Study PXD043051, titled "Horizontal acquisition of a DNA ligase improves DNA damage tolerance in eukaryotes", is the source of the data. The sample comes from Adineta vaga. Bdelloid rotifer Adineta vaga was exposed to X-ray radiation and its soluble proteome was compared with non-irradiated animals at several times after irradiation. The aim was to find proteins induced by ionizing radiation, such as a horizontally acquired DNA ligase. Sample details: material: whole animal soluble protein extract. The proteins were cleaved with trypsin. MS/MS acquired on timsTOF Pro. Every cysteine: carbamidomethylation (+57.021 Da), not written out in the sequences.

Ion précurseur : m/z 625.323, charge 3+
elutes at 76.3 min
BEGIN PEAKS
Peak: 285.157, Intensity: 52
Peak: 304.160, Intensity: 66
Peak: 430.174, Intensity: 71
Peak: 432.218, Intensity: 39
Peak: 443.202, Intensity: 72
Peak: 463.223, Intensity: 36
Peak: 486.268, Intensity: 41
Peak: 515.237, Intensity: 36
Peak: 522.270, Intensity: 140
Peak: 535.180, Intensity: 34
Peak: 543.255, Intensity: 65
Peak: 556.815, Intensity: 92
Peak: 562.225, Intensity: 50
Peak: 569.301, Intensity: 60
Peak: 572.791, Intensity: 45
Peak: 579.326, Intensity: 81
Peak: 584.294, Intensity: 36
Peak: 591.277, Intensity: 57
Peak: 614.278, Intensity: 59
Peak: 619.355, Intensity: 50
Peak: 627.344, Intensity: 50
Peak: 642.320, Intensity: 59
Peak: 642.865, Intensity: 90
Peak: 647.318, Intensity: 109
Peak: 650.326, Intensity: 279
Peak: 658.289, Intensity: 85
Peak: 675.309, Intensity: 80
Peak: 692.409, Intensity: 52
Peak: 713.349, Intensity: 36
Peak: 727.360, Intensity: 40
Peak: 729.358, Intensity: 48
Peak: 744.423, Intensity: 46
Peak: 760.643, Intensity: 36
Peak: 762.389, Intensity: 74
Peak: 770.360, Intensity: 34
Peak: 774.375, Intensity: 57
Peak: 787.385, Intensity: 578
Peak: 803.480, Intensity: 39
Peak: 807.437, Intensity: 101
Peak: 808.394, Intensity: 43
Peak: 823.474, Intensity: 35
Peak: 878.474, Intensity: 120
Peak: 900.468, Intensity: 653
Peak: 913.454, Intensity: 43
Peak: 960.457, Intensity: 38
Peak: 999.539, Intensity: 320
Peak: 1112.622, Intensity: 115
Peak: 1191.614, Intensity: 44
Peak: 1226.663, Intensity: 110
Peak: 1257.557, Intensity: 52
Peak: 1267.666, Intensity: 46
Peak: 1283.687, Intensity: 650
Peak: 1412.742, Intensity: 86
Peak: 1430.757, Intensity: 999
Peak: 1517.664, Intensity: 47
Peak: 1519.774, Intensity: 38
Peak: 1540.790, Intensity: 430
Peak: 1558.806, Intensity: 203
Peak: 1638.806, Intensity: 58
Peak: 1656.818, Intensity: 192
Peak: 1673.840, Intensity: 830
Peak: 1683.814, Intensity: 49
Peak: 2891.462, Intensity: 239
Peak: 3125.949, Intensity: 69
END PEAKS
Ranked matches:
  SLDQFGNLVLHQAFER, probability 0.99
Mods: none; Monoisotopic mass: 1872.9482 Da; Intensity explained: 69%; Cleavages seen: 12 of 15; Residues whose order the peaks leave open: S1-L2, A13-F14, E15-R16
Fragment matches:
304.16  y2+
522.27  y4+
650.33  y5+
787.39  y6+
900.47  y7+
999.54  y8+
1112.62  y9+
556.82  y9++
1226.66  y10+
1283.69  y11+
1430.76  y12+
1558.81  y13+
1673.84  y14+
591.28  b5+
770.36  y6-NH3+
1412.74  y12-H2O+
1540.79  y13-H2O+
1656.82  y14-NH3+
285.16  int(GNL)